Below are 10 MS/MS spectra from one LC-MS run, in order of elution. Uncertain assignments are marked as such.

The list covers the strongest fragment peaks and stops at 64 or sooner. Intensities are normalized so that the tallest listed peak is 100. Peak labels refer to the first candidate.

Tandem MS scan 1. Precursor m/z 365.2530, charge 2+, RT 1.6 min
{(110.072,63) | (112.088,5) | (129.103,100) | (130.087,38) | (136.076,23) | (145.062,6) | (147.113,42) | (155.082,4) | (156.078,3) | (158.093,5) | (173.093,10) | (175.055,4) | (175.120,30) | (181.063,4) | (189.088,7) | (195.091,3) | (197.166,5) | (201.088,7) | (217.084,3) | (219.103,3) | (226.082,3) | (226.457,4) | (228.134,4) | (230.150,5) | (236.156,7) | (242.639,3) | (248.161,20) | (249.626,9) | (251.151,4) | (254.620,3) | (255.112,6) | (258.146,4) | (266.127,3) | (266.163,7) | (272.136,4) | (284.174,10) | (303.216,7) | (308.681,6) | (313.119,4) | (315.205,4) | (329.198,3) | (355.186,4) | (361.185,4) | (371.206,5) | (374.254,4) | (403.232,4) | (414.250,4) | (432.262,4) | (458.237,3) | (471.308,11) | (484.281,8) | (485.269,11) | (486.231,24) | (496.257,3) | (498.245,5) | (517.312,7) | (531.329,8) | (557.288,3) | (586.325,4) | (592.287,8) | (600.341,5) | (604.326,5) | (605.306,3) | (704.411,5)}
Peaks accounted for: none made
Peptide: unidentified

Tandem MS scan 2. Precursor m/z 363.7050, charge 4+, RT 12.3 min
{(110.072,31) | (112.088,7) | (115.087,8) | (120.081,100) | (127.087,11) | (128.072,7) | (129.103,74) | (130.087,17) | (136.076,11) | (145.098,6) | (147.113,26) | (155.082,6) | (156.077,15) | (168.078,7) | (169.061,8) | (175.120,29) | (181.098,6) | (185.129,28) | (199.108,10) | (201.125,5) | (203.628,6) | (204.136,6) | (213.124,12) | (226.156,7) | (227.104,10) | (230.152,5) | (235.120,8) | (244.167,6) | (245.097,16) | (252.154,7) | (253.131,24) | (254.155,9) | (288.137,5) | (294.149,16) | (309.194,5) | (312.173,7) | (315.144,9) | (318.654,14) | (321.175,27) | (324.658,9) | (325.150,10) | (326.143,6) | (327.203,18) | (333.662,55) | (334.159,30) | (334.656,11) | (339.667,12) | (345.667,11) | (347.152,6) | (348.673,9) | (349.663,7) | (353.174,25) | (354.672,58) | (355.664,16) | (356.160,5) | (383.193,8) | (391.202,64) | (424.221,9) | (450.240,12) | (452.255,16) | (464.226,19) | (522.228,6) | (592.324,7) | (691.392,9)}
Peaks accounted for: none made
Peptide: no peptide assigned

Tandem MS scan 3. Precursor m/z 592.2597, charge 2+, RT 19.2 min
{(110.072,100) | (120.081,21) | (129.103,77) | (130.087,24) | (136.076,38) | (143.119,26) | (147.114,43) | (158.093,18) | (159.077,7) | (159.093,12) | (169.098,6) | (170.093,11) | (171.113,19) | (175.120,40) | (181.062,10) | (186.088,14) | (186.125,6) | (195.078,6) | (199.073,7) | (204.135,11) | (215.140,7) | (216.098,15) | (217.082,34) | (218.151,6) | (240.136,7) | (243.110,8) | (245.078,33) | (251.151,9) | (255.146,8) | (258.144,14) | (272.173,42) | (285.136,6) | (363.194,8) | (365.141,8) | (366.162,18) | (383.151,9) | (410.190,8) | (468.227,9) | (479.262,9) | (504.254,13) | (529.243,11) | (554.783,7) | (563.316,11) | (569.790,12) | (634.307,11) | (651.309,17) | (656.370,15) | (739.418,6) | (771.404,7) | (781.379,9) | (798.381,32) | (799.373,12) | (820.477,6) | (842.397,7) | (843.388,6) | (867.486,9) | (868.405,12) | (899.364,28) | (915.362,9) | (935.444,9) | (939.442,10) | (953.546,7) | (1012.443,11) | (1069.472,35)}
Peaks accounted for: Imm-F 120.081, y1-H2O 129.103, y1-NH3 130.087, y1 147.114, a2 217.082, b2 245.078, y2-NH3 258.144, y5 634.307, y6 781.379, y7 868.405, y8 939.442
Peptide: DEASFTEEQK [strong, 90%]
Mods: none | Monoisotopic mass: 1182.5041 Da | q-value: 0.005
Likely co-fragmented peptide: NMHFYSEPR, charge 2, m/z 590.76; its peaks: y1 175.120, y2 272.173, b3 383.151, y5 651.309, y6 798.381, y7 935.444

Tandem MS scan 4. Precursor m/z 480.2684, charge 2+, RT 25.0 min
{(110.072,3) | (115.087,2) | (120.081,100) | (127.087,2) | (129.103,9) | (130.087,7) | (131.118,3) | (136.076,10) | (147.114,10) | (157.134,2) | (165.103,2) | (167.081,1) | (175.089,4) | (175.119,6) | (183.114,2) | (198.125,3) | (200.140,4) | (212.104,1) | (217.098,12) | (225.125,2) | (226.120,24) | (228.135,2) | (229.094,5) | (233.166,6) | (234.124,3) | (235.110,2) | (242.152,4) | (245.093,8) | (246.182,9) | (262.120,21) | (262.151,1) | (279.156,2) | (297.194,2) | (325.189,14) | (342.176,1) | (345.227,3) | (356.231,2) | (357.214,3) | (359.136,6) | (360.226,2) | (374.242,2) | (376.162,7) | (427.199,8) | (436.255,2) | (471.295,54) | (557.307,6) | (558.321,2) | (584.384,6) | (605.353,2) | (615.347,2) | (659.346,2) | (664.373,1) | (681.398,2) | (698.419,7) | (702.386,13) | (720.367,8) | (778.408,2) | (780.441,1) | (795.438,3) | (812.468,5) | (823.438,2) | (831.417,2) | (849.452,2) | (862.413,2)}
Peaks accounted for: Imm-F 120.081, y1-H2O 129.103, y1-NH3 130.087, y1 147.114, int. PQ-CO 198.125, int. NI-CO 200.140, int. PQ 226.120, int. NI 228.135, int. NN 229.094, a2 234.124, b2-NH3 245.093, y2 246.182, b2 262.120, int. NIP 325.189, int. NNI 342.176, y3-H2O 356.231, y3-NH3 357.214, b3-NH3 359.136, y3 374.242, b3 376.162, y4 471.295, y5 584.384, y6-NH3 681.398, y6 698.419, y7-NH3 795.438, y7 812.468
Peptide: FNNIPQVK [very strong, 99%]
Mods: none | Monoisotopic mass: 958.5236 Da | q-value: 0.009

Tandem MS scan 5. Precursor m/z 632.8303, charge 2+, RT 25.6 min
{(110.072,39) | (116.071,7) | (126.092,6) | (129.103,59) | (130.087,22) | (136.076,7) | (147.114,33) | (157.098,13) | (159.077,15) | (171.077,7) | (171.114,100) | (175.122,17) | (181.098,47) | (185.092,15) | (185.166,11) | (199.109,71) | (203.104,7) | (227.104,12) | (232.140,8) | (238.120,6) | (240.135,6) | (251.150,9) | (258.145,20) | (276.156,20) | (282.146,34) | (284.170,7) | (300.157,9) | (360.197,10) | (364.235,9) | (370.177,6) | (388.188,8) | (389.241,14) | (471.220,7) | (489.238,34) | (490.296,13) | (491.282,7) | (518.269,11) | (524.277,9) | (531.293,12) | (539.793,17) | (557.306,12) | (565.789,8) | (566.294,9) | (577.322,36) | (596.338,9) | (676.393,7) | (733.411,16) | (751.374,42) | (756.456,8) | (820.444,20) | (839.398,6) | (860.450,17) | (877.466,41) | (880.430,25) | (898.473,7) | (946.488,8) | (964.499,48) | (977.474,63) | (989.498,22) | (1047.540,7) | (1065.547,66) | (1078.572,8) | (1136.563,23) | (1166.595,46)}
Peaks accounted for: y1 175.122, b3-NH3 388.188, y4 531.293, y7 860.450, y8 989.498, y9 1136.563
Peptide: KFESELLNER [strong, 90%]
Mods: none | Monoisotopic mass: 1263.6459 Da | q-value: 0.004

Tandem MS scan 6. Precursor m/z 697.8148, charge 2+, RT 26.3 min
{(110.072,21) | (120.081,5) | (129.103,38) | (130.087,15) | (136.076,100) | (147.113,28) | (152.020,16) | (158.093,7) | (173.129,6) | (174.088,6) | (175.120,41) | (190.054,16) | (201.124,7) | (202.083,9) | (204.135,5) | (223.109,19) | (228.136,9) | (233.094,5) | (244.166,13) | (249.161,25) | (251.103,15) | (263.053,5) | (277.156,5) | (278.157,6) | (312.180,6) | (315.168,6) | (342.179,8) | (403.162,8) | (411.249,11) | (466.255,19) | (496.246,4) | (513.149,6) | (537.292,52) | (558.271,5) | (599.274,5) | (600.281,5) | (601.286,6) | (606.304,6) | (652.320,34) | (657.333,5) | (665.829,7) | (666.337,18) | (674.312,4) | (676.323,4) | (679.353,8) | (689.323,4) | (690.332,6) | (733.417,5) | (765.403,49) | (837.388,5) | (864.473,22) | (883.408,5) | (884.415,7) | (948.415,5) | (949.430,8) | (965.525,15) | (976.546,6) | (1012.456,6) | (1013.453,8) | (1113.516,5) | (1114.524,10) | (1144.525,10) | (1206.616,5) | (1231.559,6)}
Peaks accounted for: none made
Peptide: no peptide assigned

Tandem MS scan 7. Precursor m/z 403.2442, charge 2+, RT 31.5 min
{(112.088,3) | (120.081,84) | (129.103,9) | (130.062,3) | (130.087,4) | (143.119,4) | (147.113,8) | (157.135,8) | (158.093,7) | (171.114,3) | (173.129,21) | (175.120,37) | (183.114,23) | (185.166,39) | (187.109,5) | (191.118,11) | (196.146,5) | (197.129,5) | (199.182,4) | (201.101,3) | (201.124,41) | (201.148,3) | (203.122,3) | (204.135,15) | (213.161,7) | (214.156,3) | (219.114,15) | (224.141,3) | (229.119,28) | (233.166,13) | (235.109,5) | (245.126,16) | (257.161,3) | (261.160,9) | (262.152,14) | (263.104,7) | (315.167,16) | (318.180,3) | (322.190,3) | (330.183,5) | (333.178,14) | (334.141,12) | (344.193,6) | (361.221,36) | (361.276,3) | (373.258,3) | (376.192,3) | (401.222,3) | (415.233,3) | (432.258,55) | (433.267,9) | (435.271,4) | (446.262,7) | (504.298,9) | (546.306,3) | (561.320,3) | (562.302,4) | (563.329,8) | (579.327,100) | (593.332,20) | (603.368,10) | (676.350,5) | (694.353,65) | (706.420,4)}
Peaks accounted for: Imm-F 120.081, y1-H2O 129.103, y1-NH3 130.087, y1 147.113, a2 185.166, y2-NH3 187.109, y2 204.135, b2 213.161, y3-H2O 315.167, y3 333.178, y4 446.262, y5 593.332, y6 706.420
Peptide: VIFIEGK [strong, 95%]
Mods: none | Monoisotopic mass: 804.4745 Da | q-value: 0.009

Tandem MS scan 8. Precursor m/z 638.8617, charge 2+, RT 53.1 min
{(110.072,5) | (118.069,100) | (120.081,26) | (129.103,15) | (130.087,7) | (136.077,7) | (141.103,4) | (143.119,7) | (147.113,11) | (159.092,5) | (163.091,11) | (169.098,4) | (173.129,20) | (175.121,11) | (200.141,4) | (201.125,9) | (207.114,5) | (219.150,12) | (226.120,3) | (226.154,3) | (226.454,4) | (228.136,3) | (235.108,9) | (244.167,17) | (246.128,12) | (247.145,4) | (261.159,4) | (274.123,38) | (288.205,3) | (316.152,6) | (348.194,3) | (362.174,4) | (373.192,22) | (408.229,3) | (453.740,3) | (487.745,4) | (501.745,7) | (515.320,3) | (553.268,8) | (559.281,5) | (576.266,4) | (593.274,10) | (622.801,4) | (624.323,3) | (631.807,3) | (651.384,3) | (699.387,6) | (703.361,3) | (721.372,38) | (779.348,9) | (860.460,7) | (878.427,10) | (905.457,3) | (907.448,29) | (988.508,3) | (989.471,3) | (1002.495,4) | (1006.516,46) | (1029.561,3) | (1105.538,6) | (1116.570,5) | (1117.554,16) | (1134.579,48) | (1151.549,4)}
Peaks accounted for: none made
Peptide: unassigned

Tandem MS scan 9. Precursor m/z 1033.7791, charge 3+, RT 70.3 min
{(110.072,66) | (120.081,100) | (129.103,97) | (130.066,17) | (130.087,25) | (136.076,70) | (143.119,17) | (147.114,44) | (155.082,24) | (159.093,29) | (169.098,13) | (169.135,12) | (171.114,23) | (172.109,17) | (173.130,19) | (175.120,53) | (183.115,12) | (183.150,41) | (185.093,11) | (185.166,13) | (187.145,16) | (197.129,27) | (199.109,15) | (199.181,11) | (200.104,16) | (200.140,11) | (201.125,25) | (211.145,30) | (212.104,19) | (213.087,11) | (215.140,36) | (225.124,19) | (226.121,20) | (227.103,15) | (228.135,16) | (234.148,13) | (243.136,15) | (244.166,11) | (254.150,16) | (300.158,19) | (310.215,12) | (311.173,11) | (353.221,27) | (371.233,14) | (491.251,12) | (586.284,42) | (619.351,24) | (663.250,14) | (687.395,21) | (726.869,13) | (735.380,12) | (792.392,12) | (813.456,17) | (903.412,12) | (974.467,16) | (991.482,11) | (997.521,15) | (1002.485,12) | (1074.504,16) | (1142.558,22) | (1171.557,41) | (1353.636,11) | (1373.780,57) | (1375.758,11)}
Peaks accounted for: none made
Peptide: unidentified

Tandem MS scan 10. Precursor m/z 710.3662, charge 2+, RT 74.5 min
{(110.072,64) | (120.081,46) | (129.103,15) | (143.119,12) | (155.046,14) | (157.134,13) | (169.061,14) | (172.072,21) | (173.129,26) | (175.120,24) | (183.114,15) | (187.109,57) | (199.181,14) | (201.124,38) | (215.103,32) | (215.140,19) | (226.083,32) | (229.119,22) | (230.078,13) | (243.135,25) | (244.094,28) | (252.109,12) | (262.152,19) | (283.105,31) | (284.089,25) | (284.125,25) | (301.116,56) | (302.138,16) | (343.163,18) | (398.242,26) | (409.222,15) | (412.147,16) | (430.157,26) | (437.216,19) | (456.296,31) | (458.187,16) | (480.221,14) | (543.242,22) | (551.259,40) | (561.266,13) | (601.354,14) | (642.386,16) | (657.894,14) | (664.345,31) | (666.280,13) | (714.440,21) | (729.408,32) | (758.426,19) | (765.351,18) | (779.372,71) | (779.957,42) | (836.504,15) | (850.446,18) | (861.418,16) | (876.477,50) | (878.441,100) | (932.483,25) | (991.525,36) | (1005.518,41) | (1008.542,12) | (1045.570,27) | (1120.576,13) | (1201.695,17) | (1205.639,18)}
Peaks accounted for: Imm-F 120.081, y1 175.120, a2 187.109, b2 215.103, b3-H2O 284.125, b3 302.138, y4 456.296, y6 729.408, y7 876.477, y8 1005.518, y10 1205.639
Peptide: DVSLEFSWPIAR [strong, 95%]
Mods: none | Monoisotopic mass: 1418.7194 Da | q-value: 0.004

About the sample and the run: Proteolytic enzyme: trypsin. Fragmentation technique: HCD.